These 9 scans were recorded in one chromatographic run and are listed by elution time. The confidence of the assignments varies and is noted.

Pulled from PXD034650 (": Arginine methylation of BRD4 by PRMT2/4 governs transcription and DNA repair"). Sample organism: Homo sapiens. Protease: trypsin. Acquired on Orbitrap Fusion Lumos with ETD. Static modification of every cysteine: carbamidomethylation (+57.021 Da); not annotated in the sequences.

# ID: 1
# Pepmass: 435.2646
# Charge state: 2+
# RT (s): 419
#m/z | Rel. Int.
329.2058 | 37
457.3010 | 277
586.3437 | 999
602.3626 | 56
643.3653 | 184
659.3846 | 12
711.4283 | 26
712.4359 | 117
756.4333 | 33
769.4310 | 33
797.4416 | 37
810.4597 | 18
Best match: LPGEKLGR, probability 99%
Modifications: none
Peak labels:
ion	m/z
z3	329.2058
z4	457.3010
z5	586.3437
y5	602.3626
z6	643.3653
y6	659.3846
c7-H	711.4283
c7	712.4359
y7	756.4333

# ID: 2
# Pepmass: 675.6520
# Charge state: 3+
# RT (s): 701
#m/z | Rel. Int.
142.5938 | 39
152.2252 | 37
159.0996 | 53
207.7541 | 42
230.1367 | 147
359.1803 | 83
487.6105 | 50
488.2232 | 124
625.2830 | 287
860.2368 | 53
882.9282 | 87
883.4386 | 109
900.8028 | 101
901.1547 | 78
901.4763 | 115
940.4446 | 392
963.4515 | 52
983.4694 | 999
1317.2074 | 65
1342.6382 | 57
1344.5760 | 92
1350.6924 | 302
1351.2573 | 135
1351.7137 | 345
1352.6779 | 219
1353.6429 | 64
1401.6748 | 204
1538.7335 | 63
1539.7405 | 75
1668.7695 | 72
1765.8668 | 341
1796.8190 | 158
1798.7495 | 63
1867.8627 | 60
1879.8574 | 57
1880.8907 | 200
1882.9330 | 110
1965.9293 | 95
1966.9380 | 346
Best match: EDEDALEQARRAHEEAR, probability 90%
Modifications: none
Peak labels:
ion	m/z
z1	159.0996
z2	230.1367
z3	359.1803
z4	488.2232
z5	625.2830
z15++	882.9282
z16++	940.4446
y11	1352.6779
c12	1401.6748
c13	1538.7335
c13 isotope	1539.7405
z15+H	1765.8668
c15	1796.8190
c16	1867.8627
z16+H	1880.8907

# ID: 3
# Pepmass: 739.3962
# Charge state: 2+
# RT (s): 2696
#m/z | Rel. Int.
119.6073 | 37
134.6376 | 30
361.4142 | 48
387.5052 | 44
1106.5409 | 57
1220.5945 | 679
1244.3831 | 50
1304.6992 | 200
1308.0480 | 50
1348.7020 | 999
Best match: IKNM[+15.9949]GSWASLVQK, probability 90%
Modifications: oxidation on M4
Peak labels:
ion	m/z
z10	1106.5409
z11	1220.5945
c12	1348.7020

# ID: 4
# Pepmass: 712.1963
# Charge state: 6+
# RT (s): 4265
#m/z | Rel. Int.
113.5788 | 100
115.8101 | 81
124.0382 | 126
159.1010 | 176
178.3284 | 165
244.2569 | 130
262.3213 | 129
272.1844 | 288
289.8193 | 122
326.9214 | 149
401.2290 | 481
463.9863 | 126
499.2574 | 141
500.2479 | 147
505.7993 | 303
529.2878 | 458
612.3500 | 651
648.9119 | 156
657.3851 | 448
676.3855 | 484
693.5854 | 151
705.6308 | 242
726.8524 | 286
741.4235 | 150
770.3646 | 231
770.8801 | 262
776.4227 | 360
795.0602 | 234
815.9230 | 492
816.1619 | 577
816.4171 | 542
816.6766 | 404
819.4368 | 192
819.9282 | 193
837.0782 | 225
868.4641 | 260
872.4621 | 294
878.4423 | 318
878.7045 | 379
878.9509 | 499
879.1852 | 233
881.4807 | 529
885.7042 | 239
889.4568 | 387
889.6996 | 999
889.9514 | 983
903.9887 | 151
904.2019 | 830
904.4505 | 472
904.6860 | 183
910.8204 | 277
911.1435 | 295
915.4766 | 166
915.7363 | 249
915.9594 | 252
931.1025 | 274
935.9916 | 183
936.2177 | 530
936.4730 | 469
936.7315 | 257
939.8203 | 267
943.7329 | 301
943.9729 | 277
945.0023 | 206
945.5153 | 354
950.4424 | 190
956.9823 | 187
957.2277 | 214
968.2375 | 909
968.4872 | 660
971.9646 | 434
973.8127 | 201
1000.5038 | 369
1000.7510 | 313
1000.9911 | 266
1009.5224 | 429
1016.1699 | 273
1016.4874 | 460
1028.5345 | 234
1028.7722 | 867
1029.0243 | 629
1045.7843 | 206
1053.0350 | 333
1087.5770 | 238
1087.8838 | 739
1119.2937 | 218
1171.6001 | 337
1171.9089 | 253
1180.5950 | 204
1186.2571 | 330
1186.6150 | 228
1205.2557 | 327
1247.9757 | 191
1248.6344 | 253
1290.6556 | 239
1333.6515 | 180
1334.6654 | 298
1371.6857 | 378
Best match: EAPSPLM[+15.9949]IHSPQMSQFQSLTHQSPPQQNVQPKKQELR, probability 90%
Modifications: oxidation on M7
Peak labels:
ion	m/z
z1	159.1010
z2	272.1844
z3	401.2290
c5	499.2574
z8++	505.7993
z4	529.2878
z10++	612.3500
z5	657.3851
z11++	676.3855
c13++	726.8524
c14++	770.3646
z20+++	776.4227
c22+++	837.0782
c8	872.4621
z23+++	910.8204
z24+++	939.8203
z16++	945.0023
c17++	971.9646
c9	1009.5224
c27+++	1016.1699
z28+++	1087.5770

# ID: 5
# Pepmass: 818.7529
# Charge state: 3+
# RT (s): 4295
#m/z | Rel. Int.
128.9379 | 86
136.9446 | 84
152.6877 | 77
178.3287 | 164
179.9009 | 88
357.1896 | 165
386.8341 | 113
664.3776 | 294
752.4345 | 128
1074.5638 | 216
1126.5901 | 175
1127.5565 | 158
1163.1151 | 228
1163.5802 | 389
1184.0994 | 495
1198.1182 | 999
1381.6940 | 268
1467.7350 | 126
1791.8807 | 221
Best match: ADTTTPTTIDPIHEPPSLPPEPK, probability 60%
Peak labels:
ion	m/z
z3	357.1896
z6	664.3776
z10	1074.5638
z21++	1126.5901
z22++	1184.0994
c13	1381.6940
c17	1791.8807

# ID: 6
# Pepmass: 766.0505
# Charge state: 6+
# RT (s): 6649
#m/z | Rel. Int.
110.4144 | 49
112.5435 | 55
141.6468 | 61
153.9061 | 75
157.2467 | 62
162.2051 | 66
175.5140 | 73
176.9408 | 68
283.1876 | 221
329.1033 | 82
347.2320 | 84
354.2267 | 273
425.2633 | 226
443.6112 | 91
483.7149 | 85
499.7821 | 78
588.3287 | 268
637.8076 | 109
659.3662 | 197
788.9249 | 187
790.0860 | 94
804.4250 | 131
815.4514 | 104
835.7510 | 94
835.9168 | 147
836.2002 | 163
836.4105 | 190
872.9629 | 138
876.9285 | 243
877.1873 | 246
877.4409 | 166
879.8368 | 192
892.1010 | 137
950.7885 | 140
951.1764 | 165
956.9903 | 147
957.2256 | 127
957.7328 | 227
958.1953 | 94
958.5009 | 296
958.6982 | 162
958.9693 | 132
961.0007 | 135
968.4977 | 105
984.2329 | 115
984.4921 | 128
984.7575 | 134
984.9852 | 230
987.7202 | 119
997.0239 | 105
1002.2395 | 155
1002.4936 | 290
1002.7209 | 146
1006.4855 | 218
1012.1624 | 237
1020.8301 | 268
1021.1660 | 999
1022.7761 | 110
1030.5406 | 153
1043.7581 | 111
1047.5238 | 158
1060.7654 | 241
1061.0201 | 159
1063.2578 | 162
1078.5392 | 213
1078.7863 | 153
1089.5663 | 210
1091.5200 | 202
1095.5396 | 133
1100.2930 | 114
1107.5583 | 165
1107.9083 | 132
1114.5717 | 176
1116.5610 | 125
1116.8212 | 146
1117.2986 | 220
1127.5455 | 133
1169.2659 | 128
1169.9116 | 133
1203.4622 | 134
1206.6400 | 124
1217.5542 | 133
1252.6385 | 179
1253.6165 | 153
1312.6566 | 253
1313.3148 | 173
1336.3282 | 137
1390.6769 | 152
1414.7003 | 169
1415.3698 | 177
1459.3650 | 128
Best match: KHAAYAWPFYKPVDVEALGLHDYCDIIKHPM[+15.9949]DMSTIKSK, probability 50%; or KHAAYAWPFYKPVDVEALGLHDYCDIIKHPMDM[+15.9949]STIKSK, probability 40%
The fragments leave the site open.
Peak labels under the best match:
ion	m/z
c2	283.1876
z3+H	347.2320
c3	354.2267
c4	425.2633
c5	588.3287
z11++	637.8076
c6	659.3662
c13++	788.9249
c21+++	804.4250
c9	1089.5663
z18++	1091.5200
c10	1252.6385

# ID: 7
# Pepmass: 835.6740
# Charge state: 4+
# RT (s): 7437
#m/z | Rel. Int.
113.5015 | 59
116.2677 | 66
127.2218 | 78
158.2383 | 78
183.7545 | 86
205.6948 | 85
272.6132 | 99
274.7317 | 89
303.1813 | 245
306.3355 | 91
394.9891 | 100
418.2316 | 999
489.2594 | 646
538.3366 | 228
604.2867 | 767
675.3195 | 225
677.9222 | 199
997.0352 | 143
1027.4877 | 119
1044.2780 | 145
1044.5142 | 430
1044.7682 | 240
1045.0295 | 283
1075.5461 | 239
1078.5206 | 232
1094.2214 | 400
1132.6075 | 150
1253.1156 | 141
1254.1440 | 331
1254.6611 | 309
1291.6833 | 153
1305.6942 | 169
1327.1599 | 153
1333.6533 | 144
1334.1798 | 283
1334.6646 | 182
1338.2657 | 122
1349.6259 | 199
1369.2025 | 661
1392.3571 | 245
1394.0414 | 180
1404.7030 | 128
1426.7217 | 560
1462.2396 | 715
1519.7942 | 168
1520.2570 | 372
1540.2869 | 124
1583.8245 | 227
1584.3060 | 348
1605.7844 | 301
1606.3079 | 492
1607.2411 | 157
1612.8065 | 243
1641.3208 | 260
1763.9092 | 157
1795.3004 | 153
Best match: TGLEDPERYLFVDRAVIYNPATQADWTAK, probability 90%
Modifications: none
Peak labels:
ion	m/z
z3	303.1813
c4	418.2316
z4	489.2594
z5	604.2867
z6	675.3195
z19++	1075.5461
c9	1078.5206
z22++	1291.6833
z12	1349.6259
c24++	1369.2025
z24++	1404.7030
c25++	1426.7217
z25++	1462.2396
c28++	1605.7844

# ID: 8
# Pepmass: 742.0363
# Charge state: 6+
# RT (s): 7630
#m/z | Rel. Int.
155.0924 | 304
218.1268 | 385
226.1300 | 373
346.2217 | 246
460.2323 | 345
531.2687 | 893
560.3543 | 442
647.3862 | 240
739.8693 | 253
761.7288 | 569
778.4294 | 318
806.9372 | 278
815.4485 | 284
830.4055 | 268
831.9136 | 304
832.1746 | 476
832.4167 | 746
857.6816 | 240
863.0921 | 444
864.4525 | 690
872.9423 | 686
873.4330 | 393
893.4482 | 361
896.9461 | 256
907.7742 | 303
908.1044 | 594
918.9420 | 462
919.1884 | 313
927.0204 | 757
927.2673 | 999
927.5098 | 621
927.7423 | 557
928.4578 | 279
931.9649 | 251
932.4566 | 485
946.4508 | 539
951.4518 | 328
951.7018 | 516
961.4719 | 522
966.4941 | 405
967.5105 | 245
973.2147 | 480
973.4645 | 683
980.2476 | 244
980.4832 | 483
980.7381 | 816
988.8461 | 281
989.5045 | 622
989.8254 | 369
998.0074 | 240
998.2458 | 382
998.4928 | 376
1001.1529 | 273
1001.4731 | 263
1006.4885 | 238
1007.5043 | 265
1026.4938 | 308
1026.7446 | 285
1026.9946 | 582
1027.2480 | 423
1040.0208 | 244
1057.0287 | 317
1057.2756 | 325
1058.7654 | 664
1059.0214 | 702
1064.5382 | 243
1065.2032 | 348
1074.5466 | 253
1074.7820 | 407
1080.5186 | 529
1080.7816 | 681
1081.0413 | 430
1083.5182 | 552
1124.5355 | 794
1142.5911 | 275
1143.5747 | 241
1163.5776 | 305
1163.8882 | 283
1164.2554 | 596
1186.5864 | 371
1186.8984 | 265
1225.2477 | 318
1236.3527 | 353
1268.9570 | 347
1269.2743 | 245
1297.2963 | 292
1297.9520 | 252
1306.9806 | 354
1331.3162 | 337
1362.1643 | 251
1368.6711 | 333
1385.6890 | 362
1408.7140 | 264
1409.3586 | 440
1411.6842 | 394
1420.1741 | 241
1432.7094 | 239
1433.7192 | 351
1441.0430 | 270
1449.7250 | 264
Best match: HAAYAWPFYKPVDVEALGLHDYCDIIKHPMDMSTIKSK, probability 90%
Modifications: only the fixed ones
Peak labels:
ion	m/z
c1	155.0924
z2	218.1268
c2	226.1300
z3	346.2217
c4	460.2323
c5	531.2687
z5	560.3543
z6	647.3862
c20+++	761.7288
z7	778.4294
z14++	806.9372
z15++	864.4525
z8	893.4482
c23+++	907.7742
c23+++ isotope	908.1044
c16++	931.9649
c8	961.4719
z18++	1083.5182
c9	1124.5355

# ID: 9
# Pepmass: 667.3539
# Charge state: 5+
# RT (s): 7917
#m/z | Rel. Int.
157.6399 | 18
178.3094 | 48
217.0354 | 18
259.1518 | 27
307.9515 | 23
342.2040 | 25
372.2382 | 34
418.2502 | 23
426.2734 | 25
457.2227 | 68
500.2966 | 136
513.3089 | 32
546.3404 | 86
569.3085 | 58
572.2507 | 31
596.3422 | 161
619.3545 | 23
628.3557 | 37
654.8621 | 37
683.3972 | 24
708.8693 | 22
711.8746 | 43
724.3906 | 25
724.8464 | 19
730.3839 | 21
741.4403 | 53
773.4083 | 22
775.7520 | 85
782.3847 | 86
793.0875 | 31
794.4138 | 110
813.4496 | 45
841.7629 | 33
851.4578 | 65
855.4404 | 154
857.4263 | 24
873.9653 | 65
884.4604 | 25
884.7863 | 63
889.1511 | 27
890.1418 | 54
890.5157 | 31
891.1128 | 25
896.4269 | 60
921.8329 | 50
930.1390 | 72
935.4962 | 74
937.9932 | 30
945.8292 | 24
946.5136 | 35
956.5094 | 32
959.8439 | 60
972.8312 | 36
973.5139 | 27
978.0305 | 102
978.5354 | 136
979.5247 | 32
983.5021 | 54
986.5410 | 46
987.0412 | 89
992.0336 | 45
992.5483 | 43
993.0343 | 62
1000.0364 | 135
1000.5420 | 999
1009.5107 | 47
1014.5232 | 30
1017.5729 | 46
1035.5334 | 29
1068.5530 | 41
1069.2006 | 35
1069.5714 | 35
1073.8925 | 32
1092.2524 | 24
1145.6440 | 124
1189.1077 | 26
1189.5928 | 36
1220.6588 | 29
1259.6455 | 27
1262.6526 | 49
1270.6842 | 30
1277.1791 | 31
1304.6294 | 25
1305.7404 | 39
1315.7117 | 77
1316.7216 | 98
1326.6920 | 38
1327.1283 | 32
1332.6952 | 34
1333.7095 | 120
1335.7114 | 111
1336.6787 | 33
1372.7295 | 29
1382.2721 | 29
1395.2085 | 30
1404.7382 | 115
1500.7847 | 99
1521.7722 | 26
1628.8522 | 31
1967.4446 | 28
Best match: TLWKHQFAWPFQQPVDAVKLNLPDYYK, probability 99%
Modifications: none
Peak labels:
ion	m/z
c5++	342.2040
c3	418.2502
z3	457.2227
c4	546.3404
z9++	569.3085
z4	572.2507
c5	683.3972
z12++	711.8746
c11++	730.3839
c19+++	775.7520
z6	782.3847
c12++	794.4138
c20+++	813.4496
z21+++	841.7629
c21+++	851.4578
z15++	873.9653
z22+++	884.4604
c22+++	889.1511
z7	896.4269
z23+++	930.1390
z16++	937.9932
c15++	956.5094
c24+++	959.8439
z24+++	972.8312
z8	1009.5107
c26+++	1068.5530